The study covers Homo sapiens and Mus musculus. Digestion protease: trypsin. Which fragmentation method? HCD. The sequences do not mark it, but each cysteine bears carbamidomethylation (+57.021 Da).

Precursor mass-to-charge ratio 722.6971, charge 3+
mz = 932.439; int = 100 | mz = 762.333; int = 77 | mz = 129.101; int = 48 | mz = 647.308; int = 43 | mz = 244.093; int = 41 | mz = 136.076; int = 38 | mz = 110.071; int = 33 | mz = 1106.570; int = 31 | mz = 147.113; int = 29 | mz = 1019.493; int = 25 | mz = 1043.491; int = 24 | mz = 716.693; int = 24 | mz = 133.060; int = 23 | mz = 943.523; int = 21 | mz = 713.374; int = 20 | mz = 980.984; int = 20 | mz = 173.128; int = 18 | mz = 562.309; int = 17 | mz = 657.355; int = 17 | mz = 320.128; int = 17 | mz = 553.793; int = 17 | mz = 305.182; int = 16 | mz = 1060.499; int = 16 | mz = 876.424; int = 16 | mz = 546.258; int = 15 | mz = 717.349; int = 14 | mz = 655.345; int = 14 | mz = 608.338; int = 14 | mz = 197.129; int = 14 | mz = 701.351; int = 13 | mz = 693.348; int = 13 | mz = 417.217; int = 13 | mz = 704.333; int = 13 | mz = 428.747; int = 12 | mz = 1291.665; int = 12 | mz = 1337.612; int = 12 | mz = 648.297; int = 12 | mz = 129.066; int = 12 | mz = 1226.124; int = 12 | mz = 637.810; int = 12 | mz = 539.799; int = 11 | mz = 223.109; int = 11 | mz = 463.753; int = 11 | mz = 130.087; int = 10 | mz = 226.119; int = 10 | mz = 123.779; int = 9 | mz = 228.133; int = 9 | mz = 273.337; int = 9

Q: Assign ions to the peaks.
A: 417.217 y3 +NQR, 546.258 y4 +E, 647.308 y5 +T, 762.333 y6 +D, 932.439 y8 +GL, 1060.499 y9 +Q, 1019.493 y17^2+, 428.747 b7^2+, 943.523 b8 +S, 1106.570 b9 +Y, 553.793 b9^2+, 1291.665 b11 +QG, 463.753 b8-NH3^2+, 716.693 precursor-H2O^3+, 244.093 internal EN, 136.076 imm Y

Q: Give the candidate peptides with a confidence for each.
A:
  KTERLEVSYQGLDTENQR - 0.99

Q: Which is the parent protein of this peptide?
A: Girdin (Ccdc88a, Q5SNZ0, Mus musculus), residues 750 to 767.

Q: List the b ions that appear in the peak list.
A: b7, b8, b9 and b11.

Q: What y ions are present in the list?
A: y3, y4, y5, y6, y8, y9 and y17.

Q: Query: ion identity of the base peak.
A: m/z 932.439 is assigned as y8, that is, the last 8 residues (GLDTENQR), charge 1+.